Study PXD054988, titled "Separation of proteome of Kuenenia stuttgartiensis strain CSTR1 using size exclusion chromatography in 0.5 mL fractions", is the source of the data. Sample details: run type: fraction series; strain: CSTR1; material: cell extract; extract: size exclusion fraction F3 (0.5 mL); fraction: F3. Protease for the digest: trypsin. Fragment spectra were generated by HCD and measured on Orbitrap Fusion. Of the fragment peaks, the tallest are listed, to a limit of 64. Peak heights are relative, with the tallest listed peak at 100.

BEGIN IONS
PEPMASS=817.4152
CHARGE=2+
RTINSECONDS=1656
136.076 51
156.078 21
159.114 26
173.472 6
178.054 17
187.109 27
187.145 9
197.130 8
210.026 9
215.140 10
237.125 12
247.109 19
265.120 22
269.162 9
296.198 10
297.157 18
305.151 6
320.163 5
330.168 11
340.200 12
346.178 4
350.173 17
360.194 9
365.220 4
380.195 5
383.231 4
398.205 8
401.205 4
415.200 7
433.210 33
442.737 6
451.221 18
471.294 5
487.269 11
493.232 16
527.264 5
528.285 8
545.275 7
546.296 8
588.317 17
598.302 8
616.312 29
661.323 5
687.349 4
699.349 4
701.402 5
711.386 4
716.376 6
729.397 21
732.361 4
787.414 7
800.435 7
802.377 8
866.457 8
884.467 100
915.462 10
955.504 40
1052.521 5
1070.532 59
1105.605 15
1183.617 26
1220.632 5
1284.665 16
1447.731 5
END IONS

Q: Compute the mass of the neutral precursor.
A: 1632.816 Da. Working: subtract the proton mass 1.00728 from the m/z, then multiply by 2.

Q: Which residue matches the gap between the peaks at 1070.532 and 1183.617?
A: They sit 113.085 apart, and that matches leucine or isoleucine (L/I) (residue mass 113.084).

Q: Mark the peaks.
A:
884.467  y8
1070.532  y10
136.076  Y immonium
955.504  y9
433.210  b4-18
616.312  int(PAQTFA)
187.109  b2
159.114  a2
1183.617  y11
265.120  int(YT)
156.078  y1
247.109  int(YT-18)
451.221  b4
297.157  int(PAQ)
350.173  b3
588.317  y5
493.232  int(YTLD)
1284.665  y12
237.125  int(YT-28)
340.200  y3
330.168  int(TLD)
487.269  y4
215.140  int(TL)
187.145  int(TL-28)
269.162  y2
866.457  y8-18
197.130  int(TL-18)
546.296  b5-18
398.205  int(PAQT)
545.275  int(PAQTF)
787.414  y7
442.737  y8^2
716.376  y6
1052.521  y10-18
1447.731  y13
661.323  b6-18
320.163  int(TFA)
401.205  int(TLDA)
732.361  b7-18
699.349  y6-17

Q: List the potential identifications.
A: {"SVYTLDAPAQTFAIH": "99%"}

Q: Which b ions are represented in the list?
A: b2, b3 and b4.

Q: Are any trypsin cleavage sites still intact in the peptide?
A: Zero.

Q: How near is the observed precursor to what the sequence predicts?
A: m/z calculated: 817.4147. Resulting error: +0.7 ppm.

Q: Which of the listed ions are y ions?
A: y1, y2, y3, y4, y5, y6, y7, y8, y9, y10, y11, y12 and y13.